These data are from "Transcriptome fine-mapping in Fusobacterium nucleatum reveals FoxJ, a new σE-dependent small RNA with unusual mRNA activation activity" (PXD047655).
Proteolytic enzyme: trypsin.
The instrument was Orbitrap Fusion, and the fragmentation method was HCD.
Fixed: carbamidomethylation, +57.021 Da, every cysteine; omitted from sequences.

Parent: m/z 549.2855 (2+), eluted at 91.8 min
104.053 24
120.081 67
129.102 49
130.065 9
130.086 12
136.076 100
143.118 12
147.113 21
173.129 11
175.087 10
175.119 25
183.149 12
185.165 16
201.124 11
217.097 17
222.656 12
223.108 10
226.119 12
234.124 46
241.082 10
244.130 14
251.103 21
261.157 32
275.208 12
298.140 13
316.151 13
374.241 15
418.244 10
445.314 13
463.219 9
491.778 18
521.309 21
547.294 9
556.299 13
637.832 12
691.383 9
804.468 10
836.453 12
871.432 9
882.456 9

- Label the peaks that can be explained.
  Imm-F (120.081), y1-H2O (129.102), y1-NH3 (130.086), y1 (147.113), a2 (234.124), y2-NH3 (244.130), y2 (261.157), internal DSI-H2O (298.140), internal DSI (316.151), y3 (374.241), internal FDSI (463.219), y4 (521.309), y7 (836.453)

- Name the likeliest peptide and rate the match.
  NFDSIFLNK (very high)

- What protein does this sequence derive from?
  Nickel ABC transporter, periplasmic nickel-binding protein (nikA, D5RAX1), residues 120 to 128.

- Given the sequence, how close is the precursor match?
  Referenced to the computed m/z of 549.2849, the error is +1.0 ppm.

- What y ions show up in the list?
  y1, y2, y3, y4 and y7.

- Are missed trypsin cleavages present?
  It has none.